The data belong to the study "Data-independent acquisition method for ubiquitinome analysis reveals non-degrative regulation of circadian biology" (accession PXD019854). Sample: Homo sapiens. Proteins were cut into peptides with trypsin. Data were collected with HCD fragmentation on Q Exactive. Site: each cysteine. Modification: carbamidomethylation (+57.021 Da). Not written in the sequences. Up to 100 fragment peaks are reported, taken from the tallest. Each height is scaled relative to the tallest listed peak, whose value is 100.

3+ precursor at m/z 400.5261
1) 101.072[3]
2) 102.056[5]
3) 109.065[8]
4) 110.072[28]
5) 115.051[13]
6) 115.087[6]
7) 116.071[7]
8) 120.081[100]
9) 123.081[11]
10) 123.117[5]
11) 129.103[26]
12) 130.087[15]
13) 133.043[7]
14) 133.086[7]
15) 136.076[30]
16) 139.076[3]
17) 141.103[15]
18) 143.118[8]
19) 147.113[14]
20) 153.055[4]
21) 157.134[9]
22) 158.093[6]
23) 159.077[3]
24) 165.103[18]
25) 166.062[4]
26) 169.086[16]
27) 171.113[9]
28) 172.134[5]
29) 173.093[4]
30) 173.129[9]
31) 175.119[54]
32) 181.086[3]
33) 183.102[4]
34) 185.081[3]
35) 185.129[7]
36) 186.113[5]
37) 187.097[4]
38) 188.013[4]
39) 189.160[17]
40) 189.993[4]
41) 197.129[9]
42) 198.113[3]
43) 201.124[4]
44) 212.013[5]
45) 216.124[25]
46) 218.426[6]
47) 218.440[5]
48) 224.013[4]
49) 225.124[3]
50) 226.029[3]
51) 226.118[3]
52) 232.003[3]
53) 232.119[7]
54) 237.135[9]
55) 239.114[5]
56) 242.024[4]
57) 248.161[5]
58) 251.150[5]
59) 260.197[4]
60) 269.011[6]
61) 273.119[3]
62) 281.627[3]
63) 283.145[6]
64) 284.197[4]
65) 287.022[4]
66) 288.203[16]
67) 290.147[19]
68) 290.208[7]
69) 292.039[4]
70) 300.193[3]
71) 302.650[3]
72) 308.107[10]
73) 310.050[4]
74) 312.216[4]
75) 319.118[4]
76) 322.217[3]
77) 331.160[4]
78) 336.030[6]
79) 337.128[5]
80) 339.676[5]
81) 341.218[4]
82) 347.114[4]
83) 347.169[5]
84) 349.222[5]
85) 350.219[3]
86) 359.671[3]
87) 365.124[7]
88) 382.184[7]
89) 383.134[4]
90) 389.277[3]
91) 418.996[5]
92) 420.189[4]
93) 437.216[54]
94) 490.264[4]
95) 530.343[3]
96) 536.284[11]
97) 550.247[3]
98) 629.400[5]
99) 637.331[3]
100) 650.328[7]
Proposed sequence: FCK[GG]NVFDR (99%)
Modified residues: a diglycine remnant of ubiquitin on K3 | Monoisotopic mass: 1198.5553 Da | Matched intensity: 32% | Species: Homo sapiens | Observed mass: 1198.556 Da | Residues the ladder does not order: F1-C2
Ion assignments: 175.12 y1+; 290.15 y2+; 437.22 y3+; 536.28 y4+; 650.33 y5+; 308.11 b2+; 550.25 b3+; 382.18 b5++; 158.09 y1-NH3+; 273.12 y2-NH3+; 420.19 y3-NH3+; 120.08 Imm-F; 133.04 Imm-C(cam)